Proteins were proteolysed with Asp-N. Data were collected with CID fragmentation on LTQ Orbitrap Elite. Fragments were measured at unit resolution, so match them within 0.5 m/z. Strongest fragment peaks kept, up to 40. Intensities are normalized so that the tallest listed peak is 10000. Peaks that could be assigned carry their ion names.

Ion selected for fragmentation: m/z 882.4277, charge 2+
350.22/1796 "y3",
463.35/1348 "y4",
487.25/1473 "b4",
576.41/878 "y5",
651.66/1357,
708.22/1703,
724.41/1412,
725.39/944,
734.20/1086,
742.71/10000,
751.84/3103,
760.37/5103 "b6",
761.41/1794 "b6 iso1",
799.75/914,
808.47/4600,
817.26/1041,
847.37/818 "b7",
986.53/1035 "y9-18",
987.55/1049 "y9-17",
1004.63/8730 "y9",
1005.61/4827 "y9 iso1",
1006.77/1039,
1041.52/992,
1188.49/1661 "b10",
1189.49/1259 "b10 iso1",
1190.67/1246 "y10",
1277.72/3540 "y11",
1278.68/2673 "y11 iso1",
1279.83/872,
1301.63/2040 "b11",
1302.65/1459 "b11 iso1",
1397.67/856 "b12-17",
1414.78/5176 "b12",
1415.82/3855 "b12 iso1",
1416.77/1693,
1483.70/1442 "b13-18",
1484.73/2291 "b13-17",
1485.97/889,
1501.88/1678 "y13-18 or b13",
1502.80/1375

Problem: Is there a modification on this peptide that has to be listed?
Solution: None.

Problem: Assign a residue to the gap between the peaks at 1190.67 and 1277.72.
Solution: The step is 87.05; serine (S) has residue mass 87.03 and matches it.

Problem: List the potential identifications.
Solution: DELESWSNNLLLSML (prob. 0.99)

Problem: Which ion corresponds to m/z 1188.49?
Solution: The ion at m/z 1188.49 is b10, corresponding to the first 10 residues (DELESWSNNL), charge 1+.

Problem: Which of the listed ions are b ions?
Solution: b4, b6, b7, b10, b11 and b12.

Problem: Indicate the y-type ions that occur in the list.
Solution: y3, y4, y5, y9, y10 and y11.